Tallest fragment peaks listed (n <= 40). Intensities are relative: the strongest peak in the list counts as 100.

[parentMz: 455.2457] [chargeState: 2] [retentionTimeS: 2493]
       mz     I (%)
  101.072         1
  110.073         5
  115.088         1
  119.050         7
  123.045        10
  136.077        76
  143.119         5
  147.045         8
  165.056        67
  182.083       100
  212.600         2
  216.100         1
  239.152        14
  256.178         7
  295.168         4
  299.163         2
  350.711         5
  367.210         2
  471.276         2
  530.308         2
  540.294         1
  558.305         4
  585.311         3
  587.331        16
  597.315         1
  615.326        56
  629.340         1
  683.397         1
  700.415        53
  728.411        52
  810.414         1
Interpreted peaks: y1 +Y (182.083), y2 +L (295.168), y7 (810.414), b2 +VR (256.178), b4 +QS (471.276), b5 +S (558.305), b6 +G (615.326), b7 +L (728.411), b2-NH3 (239.152), b3-NH3 (367.210), b5-H2O (540.294), b6-H2O (597.315), b6-H2O²⁺ (299.163), a5 (530.308), a6 (587.331), a7 (700.415), QS internal (216.100), imm Q (101.072), imm Y (136.077)
Possible identities: {"VRQSSGLY": "secure, 99%"}
Modifications: none | Molecular formula: C39H64N12O13 | Monoisotopic mass: 908.4716 Da | Mass error: +5.8 ppm | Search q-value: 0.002 | Precursor neutral mass: 908.477 Da | Cleavage: one end was not made by the enzyme | Order not fixed by the main ion series: Q3-S4

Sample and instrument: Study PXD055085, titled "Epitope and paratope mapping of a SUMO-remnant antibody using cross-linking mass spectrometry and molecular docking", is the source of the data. The biological source of the sample is Oryctolagus sp. 'Rabbit_OD'. Sample details: material: purified SUMO-remnant antibody; treatment: cross-linked with NQTGG peptide (DSS). The proteins were cleaved with chymotrypsin.